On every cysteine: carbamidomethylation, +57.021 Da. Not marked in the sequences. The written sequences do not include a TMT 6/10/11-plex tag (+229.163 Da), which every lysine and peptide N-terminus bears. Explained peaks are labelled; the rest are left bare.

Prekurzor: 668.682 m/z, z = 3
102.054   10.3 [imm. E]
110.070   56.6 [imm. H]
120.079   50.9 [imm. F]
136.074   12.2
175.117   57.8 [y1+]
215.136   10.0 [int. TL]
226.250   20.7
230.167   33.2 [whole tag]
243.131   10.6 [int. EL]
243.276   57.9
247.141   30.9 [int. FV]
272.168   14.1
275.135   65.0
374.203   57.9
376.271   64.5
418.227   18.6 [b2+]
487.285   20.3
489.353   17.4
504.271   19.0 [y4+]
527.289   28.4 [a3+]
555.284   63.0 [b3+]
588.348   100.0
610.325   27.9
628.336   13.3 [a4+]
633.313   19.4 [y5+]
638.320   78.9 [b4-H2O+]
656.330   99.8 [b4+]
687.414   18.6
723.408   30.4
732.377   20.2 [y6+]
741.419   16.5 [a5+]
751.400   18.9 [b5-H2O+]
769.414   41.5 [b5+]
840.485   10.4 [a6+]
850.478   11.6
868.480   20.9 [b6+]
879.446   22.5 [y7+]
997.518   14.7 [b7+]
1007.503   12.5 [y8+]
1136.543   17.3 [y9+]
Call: GMHTLVEQFVELTDR
Match confidence: secure, 99%
Lower-ranked matches: none
Calculated mass: 2003.0349 Da | Explained intensity: 61% | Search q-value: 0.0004 | Protein match: Leucine carboxyl methyltransferase 1 (NEMVEDRAFT_v1g131993, A7SU99) | Species: Nematostella vectensis | Precursor neutral mass: 2003.024 Da | Residues whose order the peaks leave open: G1-M2, L12-D14

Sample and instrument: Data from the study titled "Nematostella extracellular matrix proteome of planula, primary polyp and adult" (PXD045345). Sampled organism(s): Nematostella vectensis. The sample: material: decellularized mesoglea (extracellular matrix). The peptides come from proteins digested with trypsin. Instrument of acquisition: Q Exactive.